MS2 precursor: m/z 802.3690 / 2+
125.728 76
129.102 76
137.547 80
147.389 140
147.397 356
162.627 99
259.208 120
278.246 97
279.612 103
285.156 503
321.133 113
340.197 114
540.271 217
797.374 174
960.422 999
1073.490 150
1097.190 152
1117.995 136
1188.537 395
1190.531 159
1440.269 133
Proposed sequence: LGNMDIYQETYEK (0.90)
Mods: none
Formula: C70H106N16O25S
Calculated mass: 1602.7236 Da
Error: -0.1 ppm
Explained intensity: 54%
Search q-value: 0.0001
Order taken from the database: L1-N3, D5-I6, Q8-E9, T10-K13
Interpreted peaks:
129.102 y1-H2O
285.156 b3
540.271 y4
797.374 y6
960.422 y7
1188.537 y9

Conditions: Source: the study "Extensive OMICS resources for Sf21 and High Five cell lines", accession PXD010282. Species in the dataset: Spodoptera frugiperda and Trichoplusia ni. Sample conditions: strain: High Five; material: cells; extract: tryptic peptides, high pH reversed-phase prefractionated; method: MaxQuant Andromeda peak list, HCD FTMS. Peptides were produced with trypsin as the protease. Where isotope peaks gave a fragment's charge, it was converted to its singly charged m/z.